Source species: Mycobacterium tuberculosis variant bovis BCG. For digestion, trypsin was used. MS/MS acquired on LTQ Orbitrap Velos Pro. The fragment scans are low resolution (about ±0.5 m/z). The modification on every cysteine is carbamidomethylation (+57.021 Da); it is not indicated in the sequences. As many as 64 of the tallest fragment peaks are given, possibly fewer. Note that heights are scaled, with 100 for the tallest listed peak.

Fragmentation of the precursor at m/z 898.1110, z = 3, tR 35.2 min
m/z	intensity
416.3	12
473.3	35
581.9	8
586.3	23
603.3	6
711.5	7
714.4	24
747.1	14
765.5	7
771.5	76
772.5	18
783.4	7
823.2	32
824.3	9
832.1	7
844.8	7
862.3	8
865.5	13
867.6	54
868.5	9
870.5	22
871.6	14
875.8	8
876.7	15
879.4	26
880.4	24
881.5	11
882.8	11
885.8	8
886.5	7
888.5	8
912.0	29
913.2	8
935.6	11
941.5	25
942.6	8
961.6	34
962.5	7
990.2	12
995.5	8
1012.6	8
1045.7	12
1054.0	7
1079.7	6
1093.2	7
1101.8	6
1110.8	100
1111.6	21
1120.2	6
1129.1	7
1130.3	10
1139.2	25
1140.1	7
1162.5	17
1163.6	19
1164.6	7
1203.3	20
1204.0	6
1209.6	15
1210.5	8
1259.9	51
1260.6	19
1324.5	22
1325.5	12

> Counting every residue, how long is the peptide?
26 residues in total.

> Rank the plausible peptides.
VIDQFGYGDDVDPASTAAVGQLGQLR
Estimated confidence: very high, 99%

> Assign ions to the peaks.
b(22)^2 (1110.8) | y(7) (771.5) | b(17)-H2O^2 (867.6) | b(25)^2 (1259.9) | y(4) (473.3) | b(19)^2 (961.6) | b(7) (823.2) | b(18)^2 (912.0) | b(23)^2 (1139.2) | y(9) (941.5) | y(6) (714.4) | y(5) or b(5)-NH3 (586.3) | b(12) (1324.5) | y(8) (870.5) | b(24)^2 (1203.3) | y(7) M+1 (772.5) | b(11) (1209.6) | b(17)^2 (876.7) | y(8) M+1 (871.6) | b(14)^2 (747.1) | y(3) (416.3) | b(20)^2 (990.2) | b(12) M+1 (1325.5) | y(21)^2 (1045.7) | y(19)^2 (935.6) | b(7) M+1 (824.3) | b(11) M+1 (1210.5) | b(8)-H2O (862.3) | y(10) (1012.6) | y(9) M+1 (942.6) | b(21)^2 (1054.0) | b(13)^2 (711.5) | b(16)-H2O^2 (832.1) | b(5) (603.3)

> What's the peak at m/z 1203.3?
m/z 1203.3 corresponds to b(24)^2, i.e. the first 24 residues (VIDQFGYGDDVDPASTAAVGQLGQ), charge 2+.